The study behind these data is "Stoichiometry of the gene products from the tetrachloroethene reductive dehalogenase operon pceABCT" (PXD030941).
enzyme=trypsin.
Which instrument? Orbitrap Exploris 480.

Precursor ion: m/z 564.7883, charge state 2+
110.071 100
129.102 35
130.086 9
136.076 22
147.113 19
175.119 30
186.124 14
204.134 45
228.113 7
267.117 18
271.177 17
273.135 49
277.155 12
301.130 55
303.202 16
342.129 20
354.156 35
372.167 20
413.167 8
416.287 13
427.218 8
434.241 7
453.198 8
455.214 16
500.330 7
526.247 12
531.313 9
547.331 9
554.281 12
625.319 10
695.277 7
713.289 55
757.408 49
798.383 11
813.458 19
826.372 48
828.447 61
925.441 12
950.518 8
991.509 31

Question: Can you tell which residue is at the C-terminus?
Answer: Lysine [K].

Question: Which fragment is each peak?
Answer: 147.113 is y1 | 204.134 is y2 | 303.202 is y3 | 416.287 is y4 | 531.313 is y5 | 757.408 is y7 | 828.447 is y8 | 991.509 is y9 | 301.130 is b2 | 372.167 is b3 | 713.289 is b6 | 826.372 is b7 | 925.441 is b8 | 129.102 is y1-H2O | 130.086 is y1-NH3 | 186.124 is y2-H2O | 354.156 is b3-H2O | 695.277 is b6-H2O | 273.135 is a2 | 798.383 is a7 | 342.129 is PED internal | 413.167 is APED internal | 455.214 is PEDL internal | 554.281 is PEDLV internal | 110.071 is immonium H | 136.076 is immonium Y

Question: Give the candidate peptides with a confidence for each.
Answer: HYAPEDLVGK (prob. 0.99)

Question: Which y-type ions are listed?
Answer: y1, y2, y3, y4, y5, y7, y8 and y9.

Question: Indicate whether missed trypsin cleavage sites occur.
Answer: Count: 0.

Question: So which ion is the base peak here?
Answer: mz=110.071; ion=immonium H; description=the immonium ion of histidine

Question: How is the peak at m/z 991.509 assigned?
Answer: It is y9 at m/z 991.509: the last 9 residues (YAPEDLVGK), charge 1+.